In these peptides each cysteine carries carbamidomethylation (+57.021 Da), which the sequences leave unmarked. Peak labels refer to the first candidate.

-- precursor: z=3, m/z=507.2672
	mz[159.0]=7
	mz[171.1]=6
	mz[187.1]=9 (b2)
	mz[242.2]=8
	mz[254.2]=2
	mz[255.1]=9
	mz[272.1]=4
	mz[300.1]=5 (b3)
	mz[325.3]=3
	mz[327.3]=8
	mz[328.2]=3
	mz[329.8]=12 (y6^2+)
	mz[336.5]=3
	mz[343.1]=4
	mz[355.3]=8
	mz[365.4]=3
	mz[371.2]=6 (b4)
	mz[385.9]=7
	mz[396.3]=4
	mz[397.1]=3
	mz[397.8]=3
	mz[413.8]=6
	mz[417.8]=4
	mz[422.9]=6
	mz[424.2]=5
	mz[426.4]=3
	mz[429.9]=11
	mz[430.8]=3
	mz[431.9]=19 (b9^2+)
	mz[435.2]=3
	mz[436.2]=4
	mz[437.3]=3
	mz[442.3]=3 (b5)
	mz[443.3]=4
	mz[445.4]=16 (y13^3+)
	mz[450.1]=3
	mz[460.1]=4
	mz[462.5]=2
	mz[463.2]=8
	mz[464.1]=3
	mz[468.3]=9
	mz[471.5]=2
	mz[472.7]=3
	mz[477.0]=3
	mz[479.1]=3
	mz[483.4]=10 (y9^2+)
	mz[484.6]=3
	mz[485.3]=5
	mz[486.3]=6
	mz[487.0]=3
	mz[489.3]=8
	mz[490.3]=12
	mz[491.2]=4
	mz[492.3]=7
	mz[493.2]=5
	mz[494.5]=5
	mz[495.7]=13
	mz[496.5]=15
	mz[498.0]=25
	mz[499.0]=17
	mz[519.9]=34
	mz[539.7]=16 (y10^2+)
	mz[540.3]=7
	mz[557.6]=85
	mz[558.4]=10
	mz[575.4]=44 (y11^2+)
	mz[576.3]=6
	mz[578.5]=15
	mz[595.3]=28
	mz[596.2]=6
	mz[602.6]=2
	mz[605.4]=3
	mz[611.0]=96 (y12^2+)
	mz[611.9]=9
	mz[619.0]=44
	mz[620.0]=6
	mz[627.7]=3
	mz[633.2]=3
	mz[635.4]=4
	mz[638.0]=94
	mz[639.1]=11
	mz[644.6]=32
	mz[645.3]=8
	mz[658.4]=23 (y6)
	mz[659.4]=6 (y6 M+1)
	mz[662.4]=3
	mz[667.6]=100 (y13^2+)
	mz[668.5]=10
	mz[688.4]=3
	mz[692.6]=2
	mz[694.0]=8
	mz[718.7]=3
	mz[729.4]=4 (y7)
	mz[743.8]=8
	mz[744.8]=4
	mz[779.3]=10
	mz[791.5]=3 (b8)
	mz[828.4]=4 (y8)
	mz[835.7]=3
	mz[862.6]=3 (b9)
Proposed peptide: N(deam)ALAAIHVAPNDANK
Match probability: 0.98
Mods: deamidation on N1
Share of listed intensity explained: 33%
Backbone bonds with an ion: 8 of 14
Protein's organism: Trypanosoma brucei
Observed mass: 1518.780 Da

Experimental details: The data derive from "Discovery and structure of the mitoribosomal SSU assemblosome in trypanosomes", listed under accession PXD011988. Sample source (organism): Trypanosoma brucei brucei TREU927. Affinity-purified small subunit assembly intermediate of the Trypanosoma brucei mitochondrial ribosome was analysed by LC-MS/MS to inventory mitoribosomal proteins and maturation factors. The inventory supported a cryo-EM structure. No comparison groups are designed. The sample: strain: TREU927; material: affinity-purified mitoribosomal small subunit assembly intermediate. Cleavage enzyme: trypsin. Acquisition instrument: LTQ Orbitrap Elite. Expect fragment mass errors of up to 0.5 m/z.